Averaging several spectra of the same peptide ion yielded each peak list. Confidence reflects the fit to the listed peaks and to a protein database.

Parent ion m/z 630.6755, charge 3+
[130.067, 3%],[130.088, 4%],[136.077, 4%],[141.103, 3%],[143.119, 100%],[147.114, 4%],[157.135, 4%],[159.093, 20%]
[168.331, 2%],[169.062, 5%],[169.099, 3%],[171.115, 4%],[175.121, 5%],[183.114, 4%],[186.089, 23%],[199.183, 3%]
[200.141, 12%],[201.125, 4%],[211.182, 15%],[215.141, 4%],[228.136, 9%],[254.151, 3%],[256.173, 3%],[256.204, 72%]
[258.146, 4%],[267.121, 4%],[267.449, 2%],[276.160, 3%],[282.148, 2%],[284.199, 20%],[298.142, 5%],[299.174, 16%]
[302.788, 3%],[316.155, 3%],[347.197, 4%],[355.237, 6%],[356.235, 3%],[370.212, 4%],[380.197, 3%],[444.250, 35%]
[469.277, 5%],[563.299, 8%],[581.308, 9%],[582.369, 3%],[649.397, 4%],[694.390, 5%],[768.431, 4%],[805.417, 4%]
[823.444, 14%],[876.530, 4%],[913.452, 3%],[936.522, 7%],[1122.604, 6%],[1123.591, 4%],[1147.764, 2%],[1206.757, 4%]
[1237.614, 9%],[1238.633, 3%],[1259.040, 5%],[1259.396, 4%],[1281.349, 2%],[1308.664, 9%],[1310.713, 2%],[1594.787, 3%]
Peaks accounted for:
* 147.114 = y1
* 276.160 = y2
* 347.197 = y3
* 444.250 = y4
* 581.308 = y5
* 694.390 = y6
* 823.444 = y7
* 936.522 = y8
* 1122.604 = y9
* 1237.614 = y10
* 1308.664 = y11
* 171.115 = b1
* 284.199 = b2
* 355.237 = b3
* 469.277 = b4
* 582.369 = b5
* 768.431 = b7
* 130.088 = y1-NH3
* 258.146 = y2-H2O
* 130.067 = y2-NH3 2+
* 563.299 = y5-H2O
* 282.148 = y5-H2O 2+
* 805.417 = y7-H2O
* 143.119 = a1
* 256.204 = a2
* 141.103 = internal PA-CO
* 169.099 = internal PA
* 186.089 = internal AN
* 200.141 = internal NI-CO
* 228.136 = internal NI
* 298.142 = internal PAE
* 299.174 = internal IAN
* 370.212 = internal ANIA
* 380.197 = internal ELH
* 159.093 = imm. W
* 356.235 = b3 M+1
* 1123.591 = y9 M+1
* 1238.633 = y10 M+1
Sequence: (+57.02)-LIANIADWLELHPAEK
ID confidence: near certain
PTMs: carbamidomethylation on the N-terminus; Chemical formula: C87H136N22O25; Protein: 2-succinyl-5-enolpyruvyl-6-hydroxy-3-cyclohexene-1-carboxylate synthase (menD, P17109); Organism: Escherichia coli; Residues whose order the peaks leave open: none

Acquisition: Sample: Escherichia coli. Method used for fragmentation: HCD.